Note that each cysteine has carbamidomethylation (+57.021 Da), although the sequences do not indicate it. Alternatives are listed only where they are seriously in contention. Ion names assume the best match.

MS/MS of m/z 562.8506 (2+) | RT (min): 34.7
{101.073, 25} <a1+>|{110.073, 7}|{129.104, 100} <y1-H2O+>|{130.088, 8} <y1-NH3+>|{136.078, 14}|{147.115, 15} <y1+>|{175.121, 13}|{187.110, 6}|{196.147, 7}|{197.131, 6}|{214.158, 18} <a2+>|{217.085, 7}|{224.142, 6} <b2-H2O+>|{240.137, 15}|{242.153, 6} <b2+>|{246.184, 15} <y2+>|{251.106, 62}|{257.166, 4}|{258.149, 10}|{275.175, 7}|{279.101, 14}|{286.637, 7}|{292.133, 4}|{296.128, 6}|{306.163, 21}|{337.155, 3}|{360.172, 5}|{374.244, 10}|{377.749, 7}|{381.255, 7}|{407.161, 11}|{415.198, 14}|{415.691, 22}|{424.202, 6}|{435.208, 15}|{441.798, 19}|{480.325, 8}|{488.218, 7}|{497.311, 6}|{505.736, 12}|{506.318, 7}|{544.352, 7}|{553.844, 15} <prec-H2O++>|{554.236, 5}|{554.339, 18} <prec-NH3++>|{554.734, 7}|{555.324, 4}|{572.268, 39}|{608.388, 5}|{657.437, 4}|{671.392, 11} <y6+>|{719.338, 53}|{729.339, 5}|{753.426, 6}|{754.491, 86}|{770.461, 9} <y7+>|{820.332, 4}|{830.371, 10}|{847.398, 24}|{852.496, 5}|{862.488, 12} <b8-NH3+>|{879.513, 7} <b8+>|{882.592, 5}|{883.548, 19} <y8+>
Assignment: QILVGRPDVK
Estimated confidence: 98%
Formula: C50H89N15O14 | Monoisotopic mass: 1123.6713 Da | Mass error: +13.6 ppm | Intensity explained: 31% | Cleavages seen: 5 of 9 | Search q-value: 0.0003 | Protein's organism: Carnobacterium divergens | Precursor neutral mass: 1123.687 Da | Residues whose order the peaks leave open: Q1-I2, G5-D8
Likely also present: DYQFHEMR, charge 2, m/z 563.25; its peaks: 175.121 is y1+; 279.101 is b2+; 306.163 is y2+; 407.161 is b3+; 435.208 is y3+; 572.268 is y4+; 719.338 is y5+; 820.332 is b6+; 847.398 is y6+

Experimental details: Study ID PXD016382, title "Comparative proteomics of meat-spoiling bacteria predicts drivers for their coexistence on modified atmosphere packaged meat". Recorded for this sample: material: bacterial cells; medium: meat simulation medium; time: exponential growth phase. The protein sample was treated with trypsin for digestion. Tandem mass spectra were obtained on Q Exactive HF-X by means of HCD fragmentation.